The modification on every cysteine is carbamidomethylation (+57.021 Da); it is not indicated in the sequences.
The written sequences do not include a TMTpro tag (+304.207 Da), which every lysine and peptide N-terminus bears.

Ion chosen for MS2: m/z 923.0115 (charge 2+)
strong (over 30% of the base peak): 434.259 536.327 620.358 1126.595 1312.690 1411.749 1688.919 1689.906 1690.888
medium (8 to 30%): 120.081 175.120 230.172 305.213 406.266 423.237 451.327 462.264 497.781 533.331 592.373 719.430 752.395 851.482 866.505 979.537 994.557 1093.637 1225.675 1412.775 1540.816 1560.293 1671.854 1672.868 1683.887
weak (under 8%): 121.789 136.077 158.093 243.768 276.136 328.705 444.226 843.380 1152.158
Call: EVSVFGAVSELFTR, 99%
Mods: only the fixed ones | Elemental formula: C78[13C]7H134N18[15N]2O25 | Explained intensity: 53% | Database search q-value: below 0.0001 | Observed mass: 1844.008 Da
Annotation: 175.120 is y1, 423.237 is y3, 536.327 is y4, 752.395 is y6, 851.482 is y7, 979.537 is y9, 1126.595 is y10, 1225.675 is y11, 1312.690 is y12, 1411.749 is y13, 434.259 is b1, 533.331 is b2, 620.358 is b3, 719.430 is b4, 866.505 is b5, 994.557 is b7, 1093.637 is b8, 158.093 is y1-NH3, 406.266 is a1, 592.373 is a3, 276.136 is int(FGA), 120.081 is immonium F, 305.213 is whole tag

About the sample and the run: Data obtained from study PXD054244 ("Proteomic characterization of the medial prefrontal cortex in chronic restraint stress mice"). Taxonomy: Mus musculus. Recorded for this sample: material: medial prefrontal cortex. Proteins were digested with trypsin. Note that the instrument was Orbitrap Fusion Lumos.